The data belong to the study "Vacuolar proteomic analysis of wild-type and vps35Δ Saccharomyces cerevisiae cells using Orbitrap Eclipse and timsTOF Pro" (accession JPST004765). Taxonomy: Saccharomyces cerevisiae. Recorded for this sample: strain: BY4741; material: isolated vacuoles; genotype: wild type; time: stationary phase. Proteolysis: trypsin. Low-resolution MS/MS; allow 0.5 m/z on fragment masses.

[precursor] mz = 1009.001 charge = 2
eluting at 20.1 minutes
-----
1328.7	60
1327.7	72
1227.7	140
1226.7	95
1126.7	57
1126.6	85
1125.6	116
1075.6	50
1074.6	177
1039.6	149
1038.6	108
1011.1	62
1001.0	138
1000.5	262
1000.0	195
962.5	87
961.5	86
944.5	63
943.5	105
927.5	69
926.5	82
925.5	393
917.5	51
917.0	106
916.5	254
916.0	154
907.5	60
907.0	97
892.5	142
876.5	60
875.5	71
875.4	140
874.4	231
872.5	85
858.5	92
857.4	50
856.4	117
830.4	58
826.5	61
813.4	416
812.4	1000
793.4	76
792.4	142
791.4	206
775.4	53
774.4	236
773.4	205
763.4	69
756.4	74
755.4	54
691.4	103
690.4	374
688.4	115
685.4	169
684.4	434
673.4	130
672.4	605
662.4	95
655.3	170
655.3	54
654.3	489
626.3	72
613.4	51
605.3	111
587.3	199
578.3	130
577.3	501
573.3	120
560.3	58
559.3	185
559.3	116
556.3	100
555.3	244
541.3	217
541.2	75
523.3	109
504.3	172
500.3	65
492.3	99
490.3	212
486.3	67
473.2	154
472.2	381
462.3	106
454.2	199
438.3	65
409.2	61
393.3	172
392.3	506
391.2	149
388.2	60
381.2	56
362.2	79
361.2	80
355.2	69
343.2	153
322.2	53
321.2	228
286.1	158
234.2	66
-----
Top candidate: SVSSESLTTSLIQEYASSK (prob. 99%)
Molecular formula: C85H141N21O35 | Theoretical neutral mass: 2015.9899 Da | Explained intensity: 61% | Protein match: V-type proton ATPase subunit d (VMA6, P32366) | Location: 57-75 | Organism: Saccharomyces cerevisiae
Explained peaks: y2 234.2 | y3 321.2 | y4 392.3 | y5 555.3 | y6 684.4 | y7 812.4 | y8 925.5 | y9 1038.6 | y10 1125.6 | y11 1226.7 | y12 1327.7 | y16++ 872.5 | y17++ 916.0 | b4 361.2 | b5 490.3 | b6 577.3 | b7 690.4 | b8 791.4 | b9 892.5 | y8-H2O 907.5 | y14-H2O++ 755.4 | b4-H2O 343.2 | b5-H2O 472.2 | b6-H2O 559.3 | b7-H2O 672.4 | b8-H2O 773.4 | b9-H2O 874.4 | b10-H2O 961.5 | b11-H2O 1074.6 | a5 462.3 | a7 662.4 | a8 763.4 | p-H2O++ 1000.0 | y4 iso1 393.3 | b5-H2O iso1 473.2 | y5 iso1 556.3 | b6 iso1 578.3 | b7-H2O iso1 673.4 | y6 iso1 685.4 | b7 iso1 691.4 | y7 iso1 813.4 | b9-H2O iso1 875.4 | y8 iso1 926.5 | y10 iso1 1126.6 | y12 iso1 1328.7